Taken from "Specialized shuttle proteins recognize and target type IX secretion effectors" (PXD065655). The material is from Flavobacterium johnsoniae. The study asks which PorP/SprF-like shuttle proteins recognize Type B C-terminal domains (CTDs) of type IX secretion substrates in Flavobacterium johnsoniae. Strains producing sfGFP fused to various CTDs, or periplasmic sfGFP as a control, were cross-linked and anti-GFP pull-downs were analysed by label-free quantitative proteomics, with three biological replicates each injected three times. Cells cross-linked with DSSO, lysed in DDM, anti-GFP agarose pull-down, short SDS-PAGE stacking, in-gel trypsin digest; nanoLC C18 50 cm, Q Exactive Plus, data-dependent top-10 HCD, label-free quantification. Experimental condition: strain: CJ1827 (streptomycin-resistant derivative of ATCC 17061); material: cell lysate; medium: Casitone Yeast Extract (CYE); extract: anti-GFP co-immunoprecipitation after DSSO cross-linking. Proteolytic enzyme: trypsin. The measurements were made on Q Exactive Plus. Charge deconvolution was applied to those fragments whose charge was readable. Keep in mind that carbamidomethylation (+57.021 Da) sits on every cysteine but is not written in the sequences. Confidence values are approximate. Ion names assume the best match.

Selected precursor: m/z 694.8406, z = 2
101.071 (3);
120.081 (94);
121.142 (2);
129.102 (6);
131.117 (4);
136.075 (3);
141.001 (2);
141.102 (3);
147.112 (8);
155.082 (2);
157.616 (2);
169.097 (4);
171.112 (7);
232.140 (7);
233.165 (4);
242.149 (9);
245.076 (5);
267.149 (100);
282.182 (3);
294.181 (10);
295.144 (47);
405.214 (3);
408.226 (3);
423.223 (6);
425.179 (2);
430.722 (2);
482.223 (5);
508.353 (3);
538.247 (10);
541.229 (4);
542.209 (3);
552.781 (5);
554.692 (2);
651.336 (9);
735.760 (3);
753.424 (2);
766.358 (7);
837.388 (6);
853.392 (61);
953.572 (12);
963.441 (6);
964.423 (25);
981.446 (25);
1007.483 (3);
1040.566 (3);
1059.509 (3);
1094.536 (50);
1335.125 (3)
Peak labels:
147.112	y(1)
294.181	y(2)
423.223	y(3)
538.247	y(4)
651.336	y(5)
766.358	y(6)
853.392	y(7)
981.446	y(8)
1094.536	y(9)
295.144	b(2)
408.226	b(3)
129.102	y(1)-H2O
405.214	y(3)-H2O
963.441	y(8)-H2O
964.423	y(8)-NH3
482.223	y(8)-H2O++
267.149	a(2)
242.149	int LQ
245.076	int DE
101.071	imm(Q)
120.081	imm(F)
Putative peptide: FFLQSDIDEFK
Certainty: confident, 99%
Chemical formula: C66H93N13O20 | Monoisotopic mass: 1387.6660 Da | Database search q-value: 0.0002 | From protein: Tail-specific protease (BKM63_08145, A0A1J7CML4) | Observed mass: 1387.667 Da | Residues the ladder does not order: none